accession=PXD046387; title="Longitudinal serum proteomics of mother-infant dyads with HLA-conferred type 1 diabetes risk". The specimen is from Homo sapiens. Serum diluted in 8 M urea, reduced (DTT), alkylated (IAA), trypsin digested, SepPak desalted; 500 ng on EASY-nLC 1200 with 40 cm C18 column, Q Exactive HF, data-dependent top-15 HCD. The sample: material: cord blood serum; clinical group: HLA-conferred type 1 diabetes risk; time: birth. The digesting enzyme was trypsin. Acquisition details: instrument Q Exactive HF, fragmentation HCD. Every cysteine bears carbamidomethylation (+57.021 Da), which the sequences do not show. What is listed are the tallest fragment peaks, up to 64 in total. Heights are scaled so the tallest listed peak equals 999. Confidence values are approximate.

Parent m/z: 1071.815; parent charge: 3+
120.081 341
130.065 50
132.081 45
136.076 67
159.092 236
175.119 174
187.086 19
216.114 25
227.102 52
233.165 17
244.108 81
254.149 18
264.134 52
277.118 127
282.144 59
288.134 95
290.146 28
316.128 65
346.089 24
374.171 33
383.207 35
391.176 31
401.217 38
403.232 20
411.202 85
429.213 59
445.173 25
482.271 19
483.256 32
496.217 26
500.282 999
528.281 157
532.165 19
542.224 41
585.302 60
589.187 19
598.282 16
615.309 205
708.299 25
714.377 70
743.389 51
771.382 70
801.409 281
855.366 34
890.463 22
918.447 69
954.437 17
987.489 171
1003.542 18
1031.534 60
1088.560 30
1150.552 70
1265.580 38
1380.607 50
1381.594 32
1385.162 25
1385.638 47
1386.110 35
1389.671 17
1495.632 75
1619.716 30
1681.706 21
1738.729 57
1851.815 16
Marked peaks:
- y1 +R, 175.119
- y2 +D, 290.146
- y3 +L, 403.232
- y4 +P, 500.282
- y5 +D, 615.309
- y6 +V, 714.377
- y7 +S, 801.409
- y8 +W, 987.489
- y9 +Y, 1150.552
- y10 +D, 1265.580
- y11 +D, 1380.607
- y12 +D, 1495.632
- y13 +W, 1681.706
- y14 +G, 1738.729
- y15 +L, 1851.815
- b3 +[Gln->pyro-Glu]-QGF, 316.128
- b4 +E, 445.173
- b5 +P, 542.224
- y4-H2O, 482.271
- y4-NH3, 483.256
- y5-NH3, 598.282
- b7-H2O, 708.299
- b8-H2O, 855.366
- b9-H2O, 954.437
- a3, 288.134
- internal GW-CO, 216.114
- internal EP, 227.102
- internal GW, 244.108
- internal PPS-H2O, 264.134
- internal FE, 277.118
- internal PPS, 282.144
- internal DDD, 346.089
- internal FEP, 374.171
- internal GWF, 391.176
- internal PPSF, 429.213
- internal PPSFV, 528.281
- internal WDDD, 532.165
- internal PPSFVG, 585.302
- immonium F, 120.081
- immonium Y, 136.076
- immonium W, 159.092
Sequence: [Gln->pyro-Glu]-QGFEPPSFVGWFLGWDDDYWSVDPLDR
Reliability: 0.99
Molecular formula: C154H197N33O44 | Calculated monoisotopic mass: 3212.4192 Da | Share of listed intensity explained: 83% | Species: Homo sapiens | Observed mass: 3212.423 Da | Residues whose order the peaks leave open: Q1-F3, P6-F12